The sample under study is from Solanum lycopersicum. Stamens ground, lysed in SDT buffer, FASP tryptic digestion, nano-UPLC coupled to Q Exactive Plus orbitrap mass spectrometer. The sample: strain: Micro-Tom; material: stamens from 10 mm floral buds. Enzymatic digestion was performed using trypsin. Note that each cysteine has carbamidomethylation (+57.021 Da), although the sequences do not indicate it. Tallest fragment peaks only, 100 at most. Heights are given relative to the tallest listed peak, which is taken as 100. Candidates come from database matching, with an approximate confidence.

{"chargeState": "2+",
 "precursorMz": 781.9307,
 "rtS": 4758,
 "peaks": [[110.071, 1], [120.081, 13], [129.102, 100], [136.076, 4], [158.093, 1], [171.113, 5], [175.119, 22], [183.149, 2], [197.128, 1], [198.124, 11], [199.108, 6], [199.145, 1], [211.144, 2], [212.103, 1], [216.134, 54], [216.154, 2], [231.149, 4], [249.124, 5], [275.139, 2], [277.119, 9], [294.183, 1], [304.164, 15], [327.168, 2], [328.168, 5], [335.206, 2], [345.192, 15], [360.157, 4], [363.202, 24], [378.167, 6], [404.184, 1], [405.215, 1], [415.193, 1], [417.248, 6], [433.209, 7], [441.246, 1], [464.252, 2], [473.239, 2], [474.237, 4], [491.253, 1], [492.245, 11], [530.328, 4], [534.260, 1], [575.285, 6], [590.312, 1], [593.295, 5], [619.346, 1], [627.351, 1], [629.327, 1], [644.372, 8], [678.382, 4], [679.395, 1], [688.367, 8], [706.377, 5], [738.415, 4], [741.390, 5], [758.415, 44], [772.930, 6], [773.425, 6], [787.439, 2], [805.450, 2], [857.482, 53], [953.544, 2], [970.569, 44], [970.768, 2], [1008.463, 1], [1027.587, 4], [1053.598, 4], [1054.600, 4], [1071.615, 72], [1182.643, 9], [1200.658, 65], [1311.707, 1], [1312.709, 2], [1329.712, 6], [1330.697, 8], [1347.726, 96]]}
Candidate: SKFETLVNNLIER (confidence 99%)
Modifications: none | Elemental formula: C69H115N19O22 | Theoretical neutral mass: 1561.8464 Da | Share of listed intensity explained: 81% | Bond coverage: 12 of 12 | Protein: Heat shock 70 kDa protein, mitochondrial (LOC101267273, A0A3Q7ERM5) | Organism: Solanum lycopersicum | Residues the ladder does not order: none
Fragment ions: 175.119 is y1, 304.164 is y2, 417.248 is y3, 530.328 is y4, 644.372 is y5, 758.415 is y6, 857.482 is y7, 970.569 is y8, 1071.615 is y9, 1200.658 is y10, 1347.726 is y11, 738.415 is y12(2+), 216.134 is b2, 363.202 is b3, 492.245 is b4, 593.295 is b5, 706.377 is b6, 805.450 is b7, 158.093 is y1-NH3, 627.351 is y5-NH3, 741.390 is y6-NH3, 953.544 is y8-NH3, 1053.598 is y9-H2O, 1182.643 is y10-H2O, 1329.712 is y11-H2O, 1330.697 is y11-NH3, 198.124 is b2-H2O, 199.108 is b2-NH3, 345.192 is b3-H2O, 474.237 is b4-H2O, 575.285 is b5-H2O, 688.367 is b6-H2O, 787.439 is b7-H2O, 335.206 is a3, 464.252 is a4, 678.382 is a6, 772.930 is p-H2O(2+), 249.124 is FE-CO internal, 277.119 is FE internal, 360.157 is FET-H2O internal, 378.167 is FET internal, 405.215 is KFE internal, 441.246 is LVNN internal, 491.253 is FETL internal, 120.081 is Imm-F, 773.425 is p-H2O(2+) M+1, 1054.600 is y9-H2O M+1